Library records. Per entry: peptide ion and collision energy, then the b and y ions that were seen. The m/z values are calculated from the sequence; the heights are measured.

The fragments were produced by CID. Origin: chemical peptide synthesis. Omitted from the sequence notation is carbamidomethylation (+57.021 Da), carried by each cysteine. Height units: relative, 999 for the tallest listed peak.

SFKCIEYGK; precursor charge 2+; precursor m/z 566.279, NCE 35
m/z 204.134: 60 y2
m/z 235.108: 40 b2
m/z 363.203: 20 b3
m/z 367.198: 430 y3
m/z 449.229: 909 y7(2+)
m/z 496.240: 160 y4
m/z 523.233: 310 b4
m/z 609.324: 230 y5
m/z 636.317: 90 b5
m/z 765.360: 260 b6
m/z 769.355: 999 y6
m/z 897.450: 430 y7
m/z 928.423: 110 b7
m/z 985.445: 60 b8

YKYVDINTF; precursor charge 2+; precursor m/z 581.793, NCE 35
m/z 166.086: 42 y1
m/z 267.134: 125 y2
m/z 292.166: 180 b2
m/z 381.177: 416 y3
m/z 391.708: 28 b6(2+)
m/z 455.229: 55 b3
m/z 494.261: 83 y4
m/z 499.253: 389 b8(2+)
m/z 554.297: 943 b4
m/z 609.288: 361 y5
m/z 669.324: 222 b5
m/z 708.356: 42 y6
m/z 782.408: 999 b6
m/z 871.420: 222 y7
m/z 896.451: 222 b7
m/z 997.499: 305 b8
m/z 999.515: 14 y8

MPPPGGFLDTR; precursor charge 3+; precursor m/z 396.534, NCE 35
m/z 175.119: 10 y1
m/z 229.101: 20 b2
m/z 252.642: 260 y4(2+)
m/z 276.167: 210 y2
m/z 326.153: 100 b3
m/z 354.687: 10 y6(2+)
m/z 383.198: 10 y7(2+)
m/z 391.194: 410 y3
m/z 480.228: 80 b5
m/z 504.278: 320 y4
m/z 528.777: 50 y10(2+)
m/z 537.249: 470 b6
m/z 684.317: 999 b7